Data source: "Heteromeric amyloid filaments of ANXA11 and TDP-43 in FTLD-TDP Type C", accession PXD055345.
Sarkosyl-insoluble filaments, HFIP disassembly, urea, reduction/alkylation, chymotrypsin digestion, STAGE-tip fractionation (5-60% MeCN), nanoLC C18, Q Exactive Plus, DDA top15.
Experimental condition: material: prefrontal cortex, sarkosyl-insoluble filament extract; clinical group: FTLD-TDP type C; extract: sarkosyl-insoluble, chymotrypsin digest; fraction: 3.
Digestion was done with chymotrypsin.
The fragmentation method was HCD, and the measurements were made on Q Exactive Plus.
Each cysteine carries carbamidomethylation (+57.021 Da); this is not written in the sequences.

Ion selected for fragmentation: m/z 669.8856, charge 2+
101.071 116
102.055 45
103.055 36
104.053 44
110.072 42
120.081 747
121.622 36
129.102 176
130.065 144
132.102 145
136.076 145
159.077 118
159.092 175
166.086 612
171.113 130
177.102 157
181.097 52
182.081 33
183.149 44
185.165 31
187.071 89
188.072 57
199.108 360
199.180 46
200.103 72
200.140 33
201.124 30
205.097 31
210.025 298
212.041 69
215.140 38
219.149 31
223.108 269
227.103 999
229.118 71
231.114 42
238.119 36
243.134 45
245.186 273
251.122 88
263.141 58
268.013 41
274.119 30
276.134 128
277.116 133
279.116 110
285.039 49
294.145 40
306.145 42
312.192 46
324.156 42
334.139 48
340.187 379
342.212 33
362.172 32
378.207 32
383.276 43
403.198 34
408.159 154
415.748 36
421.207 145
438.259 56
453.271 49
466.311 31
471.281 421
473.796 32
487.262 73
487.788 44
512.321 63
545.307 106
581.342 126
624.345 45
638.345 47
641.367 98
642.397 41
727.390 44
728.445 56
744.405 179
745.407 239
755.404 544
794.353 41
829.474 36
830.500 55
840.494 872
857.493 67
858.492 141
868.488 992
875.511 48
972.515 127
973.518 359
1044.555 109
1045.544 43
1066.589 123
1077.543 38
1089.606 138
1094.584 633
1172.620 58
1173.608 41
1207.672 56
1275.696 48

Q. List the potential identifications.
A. RIIEENIPELL - 99%

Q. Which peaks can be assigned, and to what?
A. Imm-E 102.055, y1 132.102, y2 245.186, internal-IPE 340.187, b6 2+ 378.207, b3 383.276, y4-H2O 453.271, y4 471.281, b4 512.321, b5 641.367, b6 755.404, a7 840.494, b7 868.488, a9 1066.589, b9 1094.584, b10 1207.672

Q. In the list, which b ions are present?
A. b3, b4, b5, b6, b7, b9 and b10.

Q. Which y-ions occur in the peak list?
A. y1, y2 and y4.